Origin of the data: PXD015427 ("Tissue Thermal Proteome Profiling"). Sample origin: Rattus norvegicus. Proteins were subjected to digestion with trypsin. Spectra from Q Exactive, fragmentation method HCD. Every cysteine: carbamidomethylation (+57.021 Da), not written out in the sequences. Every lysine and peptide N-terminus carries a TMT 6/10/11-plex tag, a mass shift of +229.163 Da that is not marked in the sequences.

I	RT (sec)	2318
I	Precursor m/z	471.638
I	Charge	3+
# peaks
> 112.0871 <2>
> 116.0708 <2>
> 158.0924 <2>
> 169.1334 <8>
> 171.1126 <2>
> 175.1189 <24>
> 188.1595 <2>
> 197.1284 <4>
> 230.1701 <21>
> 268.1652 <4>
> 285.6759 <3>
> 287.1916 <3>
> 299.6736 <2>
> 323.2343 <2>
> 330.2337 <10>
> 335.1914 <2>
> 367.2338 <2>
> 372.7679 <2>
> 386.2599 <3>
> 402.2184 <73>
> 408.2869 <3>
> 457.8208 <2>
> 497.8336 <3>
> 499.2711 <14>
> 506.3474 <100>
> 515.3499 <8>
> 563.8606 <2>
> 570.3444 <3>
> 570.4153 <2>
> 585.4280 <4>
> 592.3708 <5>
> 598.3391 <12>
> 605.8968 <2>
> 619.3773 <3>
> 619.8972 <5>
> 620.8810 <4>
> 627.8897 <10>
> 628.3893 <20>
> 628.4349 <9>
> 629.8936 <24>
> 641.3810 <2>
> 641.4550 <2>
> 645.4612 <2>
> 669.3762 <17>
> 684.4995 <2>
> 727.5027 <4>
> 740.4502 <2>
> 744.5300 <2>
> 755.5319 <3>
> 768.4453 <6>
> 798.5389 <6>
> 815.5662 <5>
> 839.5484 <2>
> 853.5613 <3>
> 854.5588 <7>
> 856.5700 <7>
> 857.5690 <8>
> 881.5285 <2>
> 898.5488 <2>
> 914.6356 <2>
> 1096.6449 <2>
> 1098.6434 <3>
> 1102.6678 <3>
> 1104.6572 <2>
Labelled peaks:
112.09	Imm-R-NH3
158.09	y1-NH3
169.13	internal PV-CO
171.11	internal VA
175.12	y1
197.13	internal PV
230.17	whole tag
268.17	internal PVA
287.19	b1
323.23	y3^2
367.23	internal PVAV
372.77	y4^2
402.22	b2
408.29	y5^2
457.82	y6^2
497.83	y7-NH3^2
499.27	b3
506.35	y7^2
515.35	y2-NH3
563.86	y8^2
570.34	a4
570.42	internal VLK
598.34	b4
619.90	b8^2
628.43	y3-NH3
641.38	a5
641.46	internal AVLK
645.46	y3
669.38	b5
727.50	y4-NH3
740.45	a6
744.53	y4
768.45	b6
798.54	y5-NH3
815.57	y5
881.53	b7
914.64	y6
Best candidate: GDPVAVLKR (confidence 0.99)
Matched intensity: 72%
Backbone bonds with an ion: 8 of 8
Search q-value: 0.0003
Taxon: Rattus norvegicus
Measured neutral mass: 1411.892 Da
Order not fixed by the main ion series: none